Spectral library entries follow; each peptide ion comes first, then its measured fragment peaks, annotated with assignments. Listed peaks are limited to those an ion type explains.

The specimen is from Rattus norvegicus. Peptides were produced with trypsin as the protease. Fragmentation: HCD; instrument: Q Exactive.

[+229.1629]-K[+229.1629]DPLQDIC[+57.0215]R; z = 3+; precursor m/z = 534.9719
112.087   2.2% "Imm-R-NH3"
133.043   3.7% "Imm-C(cam)"
158.092   4.2% "y(1)-NH3"
175.119   16.7% "y(1)"
183.149   1.3% "PL-CO internal"
211.143   2.5% "PL internal"
230.170   11.8% "intact tag"
294.217   4.0% "b(1)^2+"
318.123   5.9% "y(2)-NH3"
335.149   3.1% "y(2)"
351.730   100.0% "b(2)^2+"
357.176   2.2% "LQD internal"
400.255   3.9% "b(3)^2+"
448.233   21.1% "y(3)"
454.227   5.6% "DPLQ internal"
456.799   5.5% "b(4)^2+"
520.828   3.3% "b(5)^2+"
563.261   4.5% "y(4)"
578.341   28.9% "b(6)^2+"
634.884   3.1% "b(7)^2+"
691.317   3.9% "y(5)"
702.454   2.8% "b(2)"
804.403   1.3% "y(6)"
884.433   2.7% "y(7)-NH3"
901.454   53.4% "y(7)"
Reliability: 99%

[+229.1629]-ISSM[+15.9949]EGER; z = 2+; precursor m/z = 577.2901
102.055   3.4% "Imm-E"
112.087   2.0% "Imm-R-NH3"
158.092   4.1% "y(1)-NH3"
175.119   16.5% "y(1)"
230.170   17.1% "intact tag"
315.259   10.2% "a(1)"
343.254   6.3% "b(1)"
344.157   2.0% "y(3)-NH3"
361.183   10.5% "y(3)"
430.288   2.7% "b(2)"
489.323   4.0% "a(3)"
490.225   1.8% "y(4)"
517.317   4.6% "b(3)"
545.290   100.0% "p-CH4SO^2+"
600.353   3.1% "b(4)-CH4SO"
729.398   5.1% "b(5)-CH4SO"
747.326   7.4% "y(7)-CH4SO"
786.418   2.4% "b(6)-CH4SO"
811.316   1.1% "y(7)"
915.463   3.9% "b(7)-CH4SO"
Reliability: 99%

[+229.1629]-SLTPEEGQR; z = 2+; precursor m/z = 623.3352
101.071   4.8% "Imm-Q"
102.055   8.5% "Imm-E"
112.087   8.9% "Imm-R-NH3"
158.092   16.7% "y(1)-NH3"
175.119   69.9% "y(1)"
186.087   15.0% "GQ internal"
199.108   6.5% "TP internal"
227.102   18.5% "PE internal"
230.170   64.3% "intact tag"
286.151   6.9% "y(2)-NH3"
289.207   13.7% "a(1)"
303.177   5.2% "y(2)"
317.202   45.7% "b(1)"
343.172   10.5% "y(3)-NH3"
356.145   16.4% "PEE internal"
360.198   63.9% "y(3)"
402.291   11.7% "a(2)"
413.167   4.8% "PEEG internal"
430.286   40.9% "b(2)"
472.215   6.7% "y(4)-NH3"
489.241   42.8% "y(4)"
503.339   12.8% "a(3)"
513.323   9.4% "b(3)-H2O"
531.333   100.0% "b(3)"
541.226   5.8% "PEEGQ internal"
614.330   21.9% "p-H2O^2+"
698.309   16.2% "y(6)-NH3"
715.336   44.2% "y(6)"
729.433   14.2% "a(5)"
757.429   42.2% "b(5)"
816.383   19.0% "y(7)"
858.475   11.0% "a(6)"
886.472   24.2% "b(6)"
929.467   18.1% "y(8)"
943.492   9.8% "b(7)"
1043.549   5.1% "a(8)"
1071.545   7.8% "b(8)"
Reliability: 99%